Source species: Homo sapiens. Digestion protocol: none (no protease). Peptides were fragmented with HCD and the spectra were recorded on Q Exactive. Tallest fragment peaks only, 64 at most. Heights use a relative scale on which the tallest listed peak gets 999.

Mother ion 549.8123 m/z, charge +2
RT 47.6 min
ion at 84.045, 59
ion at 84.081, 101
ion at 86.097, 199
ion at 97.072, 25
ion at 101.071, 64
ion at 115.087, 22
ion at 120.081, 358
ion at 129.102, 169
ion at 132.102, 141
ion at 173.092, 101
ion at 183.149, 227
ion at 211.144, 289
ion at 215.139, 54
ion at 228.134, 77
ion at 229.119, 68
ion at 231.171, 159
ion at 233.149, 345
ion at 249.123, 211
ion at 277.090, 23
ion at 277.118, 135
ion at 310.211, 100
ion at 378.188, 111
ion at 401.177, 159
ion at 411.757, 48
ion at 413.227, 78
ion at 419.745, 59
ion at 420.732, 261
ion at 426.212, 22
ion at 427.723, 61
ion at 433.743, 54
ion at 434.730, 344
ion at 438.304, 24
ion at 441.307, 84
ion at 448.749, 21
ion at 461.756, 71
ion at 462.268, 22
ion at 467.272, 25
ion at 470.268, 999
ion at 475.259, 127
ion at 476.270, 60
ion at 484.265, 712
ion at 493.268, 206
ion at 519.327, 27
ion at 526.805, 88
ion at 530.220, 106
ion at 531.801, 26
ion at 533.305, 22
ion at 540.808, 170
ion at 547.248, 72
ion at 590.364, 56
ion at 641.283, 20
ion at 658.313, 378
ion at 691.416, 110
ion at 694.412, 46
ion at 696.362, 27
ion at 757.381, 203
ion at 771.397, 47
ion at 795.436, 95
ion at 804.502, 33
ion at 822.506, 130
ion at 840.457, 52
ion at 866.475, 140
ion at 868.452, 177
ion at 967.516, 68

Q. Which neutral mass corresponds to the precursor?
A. Mass (neutral) 1097.610 Da, computed as (m/z − 1.00728) × 2.

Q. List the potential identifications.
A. {"FEKKYVATL": "99%"}

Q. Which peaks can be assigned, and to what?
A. 84.045 -> E-H2O immonium | 84.081 -> K-NH3 immonium | 86.097 -> L/I immonium | 120.081 -> F immonium | 132.102 -> y1 | 215.139 -> y2-H2O | 233.149 -> y2 | 249.123 -> a2 | 277.118 -> b2 | 411.757 -> y7++ | 433.743 -> b7++ | 462.268 -> int KYVA | 467.272 -> y8-H2O++ | 475.259 -> b8-H2O++ | 484.265 -> b8++ | 519.327 -> int KKYV | 533.305 -> b4 | 540.808 -> prec-H2O++ | 694.412 -> y6 | 696.362 -> b5 | 795.436 -> b6 | 804.502 -> y7-H2O | 822.506 -> y7 | 866.475 -> b7 | 967.516 -> b8

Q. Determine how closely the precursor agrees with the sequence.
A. With a calculated m/z of 549.8133, the error comes to -1.9 ppm.

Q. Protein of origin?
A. GTP-binding nuclear protein Ran (RAN, P62826), residues 35 to 43.

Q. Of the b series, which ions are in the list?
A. b2, b4, b5, b6, b7 and b8.